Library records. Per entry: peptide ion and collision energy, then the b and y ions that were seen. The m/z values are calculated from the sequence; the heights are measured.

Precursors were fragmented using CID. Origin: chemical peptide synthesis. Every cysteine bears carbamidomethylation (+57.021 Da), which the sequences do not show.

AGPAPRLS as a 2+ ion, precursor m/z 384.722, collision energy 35
m/z = 226.119, h = 200, ion = b3
m/z = 297.156, h = 1400, ion = b4
m/z = 320.692, h = 9999, ion = y6^2
m/z = 332.200, h = 200, ion = b7^2
m/z = 349.203, h = 500, ion = y7^2
m/z = 375.235, h = 500, ion = y3
m/z = 472.288, h = 2300, ion = y4
m/z = 543.325, h = 200, ion = y5
m/z = 640.378, h = 300, ion = y6

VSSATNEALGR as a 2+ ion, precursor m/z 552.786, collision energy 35
m/z = 175.119, h = 571, ion = y1
m/z = 187.108, h = 1714, ion = b2
m/z = 232.140, h = 7143, ion = y2
m/z = 345.224, h = 4570, ion = y3
m/z = 380.701, h = 857, ion = y7^2
m/z = 416.262, h = 5141, ion = y4
m/z = 446.225, h = 1142, ion = b5
m/z = 459.736, h = 6572, ion = y9^2
m/z = 503.252, h = 3427, ion = y10^2
m/z = 545.304, h = 3713, ion = y5
m/z = 659.347, h = 6284, ion = y6
m/z = 689.310, h = 1142, ion = b7
m/z = 760.395, h = 8857, ion = y7
m/z = 831.432, h = 3142, ion = y8
m/z = 873.431, h = 3142, ion = b9
m/z = 918.464, h = 9999, ion = y9
m/z = 930.453, h = 286, ion = b10
m/z = 1005.496, h = 1714, ion = y10

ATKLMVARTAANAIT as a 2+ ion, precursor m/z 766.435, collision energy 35
m/z = 414.271, h = 100, ion = b4
m/z = 545.312, h = 200, ion = b5
m/z = 557.824, h = 200, ion = b11^2
m/z = 614.845, h = 700, ion = b12^2
m/z = 644.380, h = 400, ion = b6
m/z = 650.364, h = 6201, ion = b13^2
m/z = 680.392, h = 200, ion = y13^2
m/z = 706.906, h = 9999, ion = b14^2
m/z = 715.417, h = 300, ion = b7
m/z = 817.453, h = 200, ion = y8
m/z = 871.518, h = 400, ion = b8
m/z = 888.490, h = 400, ion = y9
m/z = 972.566, h = 200, ion = b9
m/z = 987.558, h = 300, ion = y10
m/z = 1043.603, h = 600, ion = b10
m/z = 1114.640, h = 600, ion = b11
m/z = 1118.599, h = 300, ion = y11
m/z = 1228.683, h = 100, ion = b12
m/z = 1231.683, h = 200, ion = y12
m/z = 1299.720, h = 200, ion = b13

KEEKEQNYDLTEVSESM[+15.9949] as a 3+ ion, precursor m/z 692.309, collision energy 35
m/z = 253.085, h = 1500, ion = y2
m/z = 382.128, h = 200, ion = y3
m/z = 387.187, h = 300, ion = b3
m/z = 443.717, h = 100, ion = b7^2
m/z = 469.160, h = 1899, ion = y4
m/z = 515.282, h = 100, ion = b4
m/z = 525.249, h = 500, ion = b8^2
m/z = 568.228, h = 900, ion = y5
m/z = 582.762, h = 600, ion = b9^2
m/z = 639.304, h = 1200, ion = b10^2
m/z = 644.325, h = 200, ion = b5
m/z = 754.349, h = 2500, ion = b12^2
m/z = 772.384, h = 200, ion = b6
m/z = 798.319, h = 600, ion = y7
m/z = 803.883, h = 8500, ion = b13^2
m/z = 847.399, h = 3000, ion = b14^2
m/z = 886.427, h = 200, ion = b7
m/z = 909.391, h = 200, ion = y15^2
m/z = 911.921, h = 9999, ion = b15^2
m/z = 955.437, h = 7001, ion = b16^2
m/z = 973.912, h = 200, ion = y16^2
m/z = 1026.430, h = 300, ion = y9

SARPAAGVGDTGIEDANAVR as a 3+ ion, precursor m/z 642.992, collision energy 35
m/z = 274.187, h = 1500, ion = y2
m/z = 315.178, h = 500, ion = b3
m/z = 345.224, h = 1100, ion = y3
m/z = 355.701, h = 700, ion = b8^2
m/z = 384.212, h = 600, ion = b9^2
m/z = 387.691, h = 300, ion = y7^2
m/z = 412.230, h = 200, ion = b4
m/z = 441.725, h = 800, ion = b10^2
m/z = 444.233, h = 1200, ion = y8^2
m/z = 459.267, h = 2199, ion = y4
m/z = 472.743, h = 700, ion = y9^2
m/z = 483.267, h = 700, ion = b5
m/z = 492.249, h = 5600, ion = b11^2
m/z = 520.760, h = 2400, ion = b12^2
m/z = 523.267, h = 1400, ion = y10^2
m/z = 530.305, h = 2500, ion = y5
m/z = 554.305, h = 1500, ion = b6
m/z = 577.302, h = 7597, ion = b13^2
m/z = 580.781, h = 400, ion = y11^2
m/z = 609.291, h = 1100, ion = y12^2
m/z = 611.326, h = 900, ion = b7
m/z = 645.331, h = 200, ion = y6
m/z = 658.826, h = 100, ion = y13^2
m/z = 687.336, h = 400, ion = y14^2
m/z = 699.336, h = 2199, ion = b15^2
m/z = 710.394, h = 1700, ion = b8
m/z = 722.855, h = 100, ion = y15^2
m/z = 734.855, h = 3100, ion = b16^2
m/z = 758.374, h = 500, ion = y16^2
m/z = 767.416, h = 700, ion = b9
m/z = 774.374, h = 9999, ion = y7
m/z = 791.876, h = 2300, ion = b17^2
m/z = 806.900, h = 300, ion = y17^2
m/z = 827.395, h = 4899, ion = b18^2
m/z = 876.929, h = 7099, ion = b19^2
m/z = 882.443, h = 1000, ion = b10
m/z = 884.950, h = 200, ion = y18^2
m/z = 887.458, h = 2099, ion = y8
m/z = 944.480, h = 2199, ion = y9
m/z = 983.490, h = 600, ion = b11
m/z = 1040.512, h = 1200, ion = b12
m/z = 1045.527, h = 300, ion = y10
m/z = 1153.596, h = 300, ion = b13
m/z = 1217.576, h = 200, ion = y12

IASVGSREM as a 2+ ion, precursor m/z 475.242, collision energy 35
m/z = 150.058, h = 600, ion = y1
m/z = 185.128, h = 3000, ion = b2
m/z = 261.621, h = 400, ion = y4^2
m/z = 272.160, h = 1100, ion = b3
m/z = 279.101, h = 200, ion = y2
m/z = 339.666, h = 200, ion = y6^2
m/z = 371.229, h = 1100, ion = b4
m/z = 383.182, h = 1600, ion = y7^2
m/z = 400.717, h = 1200, ion = b8^2
m/z = 418.700, h = 200, ion = y8^2
m/z = 428.250, h = 700, ion = b5
m/z = 435.202, h = 600, ion = y3
m/z = 522.234, h = 1600, ion = y4
m/z = 579.255, h = 9999, ion = y5
m/z = 671.383, h = 700, ion = b7
m/z = 678.324, h = 1800, ion = y6
m/z = 765.356, h = 9599, ion = y7
m/z = 800.426, h = 2199, ion = b8
m/z = 836.393, h = 700, ion = y8

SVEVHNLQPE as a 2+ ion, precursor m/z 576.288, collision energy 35
m/z = 245.113, h = 5097, ion = y2
m/z = 373.172, h = 200, ion = y3
m/z = 454.235, h = 200, ion = b8^2
m/z = 483.238, h = 300, ion = y8^2
m/z = 502.762, h = 700, ion = b9^2
m/z = 532.772, h = 200, ion = y9^2
m/z = 552.278, h = 100, ion = b5
m/z = 737.358, h = 100, ion = y6
m/z = 779.405, h = 600, ion = b7
m/z = 907.463, h = 9999, ion = b8
m/z = 965.469, h = 200, ion = y8
m/z = 1004.516, h = 200, ion = b9

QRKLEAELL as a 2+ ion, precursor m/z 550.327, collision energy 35
m/z = 245.186, h = 2593, ion = y2
m/z = 285.167, h = 741, ion = b2
m/z = 374.229, h = 370, ion = y3
m/z = 413.262, h = 741, ion = b3
m/z = 428.238, h = 2593, ion = b7^2
m/z = 445.266, h = 741, ion = y4
m/z = 484.780, h = 9999, ion = b8^2
m/z = 486.298, h = 741, ion = y8^2
m/z = 526.346, h = 1482, ion = b4
m/z = 655.389, h = 1852, ion = b5
m/z = 726.426, h = 1111, ion = b6
m/z = 855.468, h = 2964, ion = b7

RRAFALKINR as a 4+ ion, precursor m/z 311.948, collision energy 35
m/z = 128.754, h = 4099, ion = b3^3
m/z = 157.108, h = 700, ion = b2^2
m/z = 175.119, h = 1899, ion = y1
m/z = 192.627, h = 500, ion = b3^2
m/z = 201.627, h = 2500, ion = y3^2
m/z = 215.147, h = 100, ion = y5^3
m/z = 265.674, h = 400, ion = y4^2
m/z = 266.161, h = 900, ion = b4^2
m/z = 281.849, h = 300, ion = b7^3
m/z = 287.848, h = 1700, ion = y7^3
m/z = 289.162, h = 8598, ion = y2
m/z = 301.680, h = 4199, ion = b5^2
m/z = 319.543, h = 1899, ion = b8^3
m/z = 322.216, h = 1200, ion = y5^2
m/z = 357.735, h = 8798, ion = y6^2
m/z = 363.561, h = 2199, ion = y9^3
m/z = 384.247, h = 200, ion = b3
m/z = 402.246, h = 6401, ion = y3
m/z = 422.269, h = 9999, ion = b7^2
m/z = 431.269, h = 800, ion = y7^2
m/z = 466.787, h = 400, ion = y8^2
m/z = 478.811, h = 100, ion = b8^2
m/z = 530.341, h = 500, ion = y4
m/z = 531.315, h = 200, ion = b4
m/z = 602.352, h = 200, ion = b5

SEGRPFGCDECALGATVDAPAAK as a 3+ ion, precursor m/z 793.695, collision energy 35
m/z = 386.240, h = 1000, ion = y4
m/z = 386.714, h = 300, ion = y8^2
m/z = 430.204, h = 200, ion = b4
m/z = 457.277, h = 800, ion = y5
m/z = 507.285, h = 200, ion = y11^2
m/z = 568.227, h = 200, ion = b10^2
m/z = 572.304, h = 2800, ion = y6
m/z = 622.819, h = 200, ion = y13^2
m/z = 648.243, h = 800, ion = b11^2
m/z = 671.372, h = 2500, ion = y7
m/z = 674.326, h = 600, ion = b6
m/z = 683.761, h = 3501, ion = b12^2
m/z = 687.340, h = 200, ion = y14^2
m/z = 731.347, h = 2199, ion = b7
m/z = 740.303, h = 9999, ion = b13^2
m/z = 744.854, h = 200, ion = y15^2
m/z = 768.814, h = 3300, ion = b14^2
m/z = 772.420, h = 3999, ion = y8
m/z = 804.333, h = 1600, ion = b15^2
m/z = 843.457, h = 1700, ion = y9
m/z = 854.856, h = 3000, ion = b16^2
m/z = 900.479, h = 6098, ion = y10
m/z = 904.391, h = 1500, ion = b17^2
m/z = 961.904, h = 1700, ion = b18^2
m/z = 975.440, h = 400, ion = y19^2
m/z = 997.423, h = 2400, ion = b19^2
m/z = 1006.405, h = 300, ion = b9
m/z = 1013.563, h = 1100, ion = y11
m/z = 1045.949, h = 100, ion = b20^2
m/z = 1081.468, h = 400, ion = b21^2
m/z = 1084.600, h = 400, ion = y12
m/z = 1116.986, h = 700, ion = b22^2
m/z = 1135.447, h = 300, ion = b10
m/z = 1295.478, h = 100, ion = b11
m/z = 1366.515, h = 300, ion = b12
m/z = 1479.599, h = 100, ion = b13

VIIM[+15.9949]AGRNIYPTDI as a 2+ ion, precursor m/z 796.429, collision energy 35
m/z = 445.229, h = 5400, ion = y4
m/z = 574.318, h = 200, ion = b10^2
m/z = 608.293, h = 2099, ion = y5
m/z = 622.845, h = 100, ion = b11^2
m/z = 673.368, h = 100, ion = b12^2
m/z = 690.353, h = 300, ion = y12^2
m/z = 721.377, h = 200, ion = y6
m/z = 730.882, h = 1000, ion = b13^2
m/z = 757.439, h = 200, ion = b7
m/z = 871.482, h = 100, ion = b8
m/z = 984.566, h = 2900, ion = b9
m/z = 1048.542, h = 100, ion = y9
m/z = 1147.629, h = 9999, ion = b10

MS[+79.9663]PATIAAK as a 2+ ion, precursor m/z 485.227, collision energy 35
m/z = 147.113, h = 400, ion = y1
m/z = 201.639, h = 100, ion = y4^2
m/z = 218.150, h = 200, ion = y2
m/z = 289.187, h = 700, ion = y3
m/z = 299.046, h = 4799, ion = b2
m/z = 336.208, h = 1700, ion = y7^2
m/z = 402.271, h = 1200, ion = y4
m/z = 419.707, h = 300, ion = y8^2
m/z = 467.136, h = 1300, ion = b4
m/z = 503.319, h = 700, ion = y5
m/z = 568.184, h = 300, ion = b5
m/z = 574.356, h = 600, ion = y6
m/z = 671.409, h = 9999, ion = y7
m/z = 681.268, h = 100, ion = b6
m/z = 823.342, h = 300, ion = b8
m/z = 838.407, h = 1000, ion = y8

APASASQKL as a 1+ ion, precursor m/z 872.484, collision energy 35
m/z = 260.197, h = 400, ion = y2
m/z = 327.166, h = 700, ion = b4
m/z = 388.255, h = 300, ion = y3
m/z = 398.203, h = 900, ion = b5
m/z = 475.287, h = 1800, ion = y4
m/z = 485.235, h = 1000, ion = b6
m/z = 546.325, h = 800, ion = y5
m/z = 613.294, h = 5400, ion = b7
m/z = 633.357, h = 3999, ion = y6
m/z = 704.394, h = 1800, ion = y7
m/z = 741.389, h = 9999, ion = b8
m/z = 801.446, h = 1000, ion = y8